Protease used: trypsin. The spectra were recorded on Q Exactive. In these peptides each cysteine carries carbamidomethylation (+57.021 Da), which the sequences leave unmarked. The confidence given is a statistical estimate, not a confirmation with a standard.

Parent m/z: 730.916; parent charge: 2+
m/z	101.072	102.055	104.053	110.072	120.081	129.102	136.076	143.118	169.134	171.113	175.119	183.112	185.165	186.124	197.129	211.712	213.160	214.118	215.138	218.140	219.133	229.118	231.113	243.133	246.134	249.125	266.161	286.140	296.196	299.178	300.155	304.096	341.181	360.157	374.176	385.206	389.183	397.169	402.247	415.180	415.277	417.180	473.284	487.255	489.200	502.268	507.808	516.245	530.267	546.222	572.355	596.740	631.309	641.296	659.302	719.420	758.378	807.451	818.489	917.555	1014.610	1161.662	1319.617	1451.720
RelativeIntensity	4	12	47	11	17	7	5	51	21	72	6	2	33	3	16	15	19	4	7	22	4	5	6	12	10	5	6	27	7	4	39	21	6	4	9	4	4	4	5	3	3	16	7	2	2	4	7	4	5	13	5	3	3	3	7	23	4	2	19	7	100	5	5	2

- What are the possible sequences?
    GLEFPVVFVAGLGR (almost certain, 99%)

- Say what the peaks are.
  175.119: y1+; 402.247: y4+; 473.284: y5+; 572.355: y6+; 719.420: y7+; 818.489: y8+; 917.555: y9+; 1014.610: y10+; 507.808: y10++; 171.113: b2+; 300.155: b3+; 143.118: a2+; 169.134: internal-PV-CO; 197.129: internal-PV; 215.138: internal-LE-CO; 243.133: internal-LE; 296.196: internal-PVV; 487.255: internal-LEFP; 102.055: E immonium; 120.081: F immonium

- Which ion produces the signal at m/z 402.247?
  Ion y4+ is the peak at m/z 402.247: the last 4 residues (GLGR), charge 1+.

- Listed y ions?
  y1, y4, y5, y6, y7, y8, y9 and y10.